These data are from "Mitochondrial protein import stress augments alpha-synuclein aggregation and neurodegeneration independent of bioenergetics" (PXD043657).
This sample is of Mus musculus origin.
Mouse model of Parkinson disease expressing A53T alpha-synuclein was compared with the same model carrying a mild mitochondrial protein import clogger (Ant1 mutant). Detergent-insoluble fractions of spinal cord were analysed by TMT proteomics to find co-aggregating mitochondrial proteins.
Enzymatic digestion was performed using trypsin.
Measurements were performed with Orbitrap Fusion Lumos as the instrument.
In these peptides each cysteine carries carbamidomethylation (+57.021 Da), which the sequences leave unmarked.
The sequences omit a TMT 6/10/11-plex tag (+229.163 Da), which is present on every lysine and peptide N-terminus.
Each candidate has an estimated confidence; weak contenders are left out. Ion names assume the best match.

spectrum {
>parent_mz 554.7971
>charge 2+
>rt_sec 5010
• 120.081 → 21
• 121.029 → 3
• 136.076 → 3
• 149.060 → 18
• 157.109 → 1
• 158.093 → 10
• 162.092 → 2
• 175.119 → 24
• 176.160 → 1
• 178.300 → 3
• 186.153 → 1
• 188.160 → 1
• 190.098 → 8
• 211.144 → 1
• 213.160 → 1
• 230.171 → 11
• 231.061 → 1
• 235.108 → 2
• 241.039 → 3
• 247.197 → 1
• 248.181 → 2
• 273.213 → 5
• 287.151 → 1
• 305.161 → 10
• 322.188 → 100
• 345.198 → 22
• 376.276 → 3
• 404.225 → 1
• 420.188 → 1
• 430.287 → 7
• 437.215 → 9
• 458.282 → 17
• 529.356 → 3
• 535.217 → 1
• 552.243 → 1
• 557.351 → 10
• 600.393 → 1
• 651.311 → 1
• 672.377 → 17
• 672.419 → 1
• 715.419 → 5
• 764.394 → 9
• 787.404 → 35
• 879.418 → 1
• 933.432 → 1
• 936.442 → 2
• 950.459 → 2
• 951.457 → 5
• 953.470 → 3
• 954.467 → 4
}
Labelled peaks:
* 322.19 = y(2)
* 787.40 = b(5)
* 175.12 = y(1)
* 345.20 = b(1)
* 120.08 = F immonium
* 458.28 = b(2)
* 672.38 = b(4)
* 230.17 = tag ion
* 305.16 = y(2)-17
* 158.09 = y(1)-17
* 557.35 = b(3)
* 764.39 = y(6)
* 437.22 = y(3)
* 430.29 = a(2)
* 529.36 = a(3)
* 552.24 = y(4)
* 157.11 = y(1)-18
* 231.06 = int DD
* 213.16 = int LV
* 420.19 = y(3)-17
* 651.31 = y(5)
* 535.22 = y(4)-17
Peptide: DLVDDFR
Chance of being right: 0.99
Could also be: none found
PTMs: only the fixed ones
Matched intensity: 78%
Bonds covered: 6 of 6
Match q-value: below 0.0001
Protein's organism: Mus musculus
Measured neutral mass: 1107.580 Da
Residues whose order the peaks leave open: none